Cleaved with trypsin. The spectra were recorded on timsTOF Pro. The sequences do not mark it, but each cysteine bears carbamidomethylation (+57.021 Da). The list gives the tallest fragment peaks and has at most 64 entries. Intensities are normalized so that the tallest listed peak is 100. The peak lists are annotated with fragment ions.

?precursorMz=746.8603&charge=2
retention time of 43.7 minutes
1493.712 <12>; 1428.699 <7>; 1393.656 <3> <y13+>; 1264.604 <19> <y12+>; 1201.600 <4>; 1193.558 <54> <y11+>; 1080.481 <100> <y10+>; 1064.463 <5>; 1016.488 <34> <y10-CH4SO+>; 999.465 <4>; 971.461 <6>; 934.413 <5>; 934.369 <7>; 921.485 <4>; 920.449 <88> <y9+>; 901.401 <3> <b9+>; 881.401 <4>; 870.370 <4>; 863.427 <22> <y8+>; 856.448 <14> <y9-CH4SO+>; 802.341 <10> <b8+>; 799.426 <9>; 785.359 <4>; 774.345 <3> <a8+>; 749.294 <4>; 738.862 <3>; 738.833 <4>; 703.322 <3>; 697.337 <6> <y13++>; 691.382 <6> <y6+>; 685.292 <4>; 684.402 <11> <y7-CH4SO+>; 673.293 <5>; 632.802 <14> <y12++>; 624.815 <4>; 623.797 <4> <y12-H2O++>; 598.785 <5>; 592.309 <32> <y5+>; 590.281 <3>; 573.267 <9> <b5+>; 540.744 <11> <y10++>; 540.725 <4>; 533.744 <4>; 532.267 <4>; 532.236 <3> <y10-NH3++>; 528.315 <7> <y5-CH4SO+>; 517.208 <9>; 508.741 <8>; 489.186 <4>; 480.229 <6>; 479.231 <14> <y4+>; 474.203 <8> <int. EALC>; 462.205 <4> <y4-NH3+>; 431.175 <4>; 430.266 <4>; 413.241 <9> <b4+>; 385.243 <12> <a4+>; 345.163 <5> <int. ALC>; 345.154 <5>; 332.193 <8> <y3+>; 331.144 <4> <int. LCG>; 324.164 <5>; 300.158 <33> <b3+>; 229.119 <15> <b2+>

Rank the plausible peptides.
VEALCGDGVLM[+15.9949]NAK
Posterior probability: 0.99
Close rivals: nothing close

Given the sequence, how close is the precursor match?
Calculated m/z: 746.8604; error: -0.1 ppm.

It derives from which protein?
Uncharacterized LOC116054692 (LOC116054692, A0A8C9Y2M6, Sander lucioperca), residues 405 to 418.

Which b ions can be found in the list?
b2, b3, b4, b5, b8 and b9.

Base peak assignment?
m/z: 1080.481 | Ion: y10+ | Description: the last 10 residues (CGDGVLMNAK), charge 1+